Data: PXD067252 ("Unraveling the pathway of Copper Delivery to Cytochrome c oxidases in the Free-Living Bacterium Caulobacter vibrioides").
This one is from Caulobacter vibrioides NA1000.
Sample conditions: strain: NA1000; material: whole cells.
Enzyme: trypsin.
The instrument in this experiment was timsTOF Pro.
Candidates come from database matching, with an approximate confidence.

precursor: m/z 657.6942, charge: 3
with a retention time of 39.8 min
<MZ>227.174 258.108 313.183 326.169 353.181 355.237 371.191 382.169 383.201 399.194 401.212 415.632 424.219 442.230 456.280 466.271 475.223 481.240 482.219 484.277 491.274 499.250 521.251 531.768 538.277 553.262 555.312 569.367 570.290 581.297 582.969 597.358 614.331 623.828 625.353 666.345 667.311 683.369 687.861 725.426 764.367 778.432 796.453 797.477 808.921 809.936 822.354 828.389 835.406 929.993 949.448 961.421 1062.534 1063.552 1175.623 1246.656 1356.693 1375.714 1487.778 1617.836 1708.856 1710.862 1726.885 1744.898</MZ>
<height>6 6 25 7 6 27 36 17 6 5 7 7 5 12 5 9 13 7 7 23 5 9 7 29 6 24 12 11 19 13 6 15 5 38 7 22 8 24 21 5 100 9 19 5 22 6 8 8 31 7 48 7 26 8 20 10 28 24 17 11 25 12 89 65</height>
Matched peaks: b2 (227.17), internal QE (258.11), internal IQE-H2O (353.18), b3 (355.24), internal IQE (371.19), y3 (382.17), internal PER (383.20), internal EIQA (442.23), a4 (456.28), b4-H2O (466.27), y8^2 (475.22), b4 (484.28), internal QEIQ (499.25), y4-NH3 (521.25), y9^2 (531.77), y4 (538.28), a5 (569.37), b5 (597.36), y11^2 (623.83), y5 (667.31), y12^2 (687.86), b6 (725.43), y6 (764.37), b7-H2O (778.43), b7 (796.45), y14^2 (808.92), y7 (835.41), y8 (949.45), y9 (1062.53), y10 (1175.62), y11 (1246.66), y12-H2O (1356.69), y13 (1487.78), y15-H2O (1726.89), y15 (1744.90)
Candidate peptides:
1. LIQEIQAIINAPERPEH - high, 99%
Modifications: none
Elemental formula: C87H143N25O27
Calculated mass: 1970.0585 Da
Precursor mass error: +1.1 ppm
Backbone bonds with an ion: 13 of 16
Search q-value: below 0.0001
Measured neutral mass: 1970.061 Da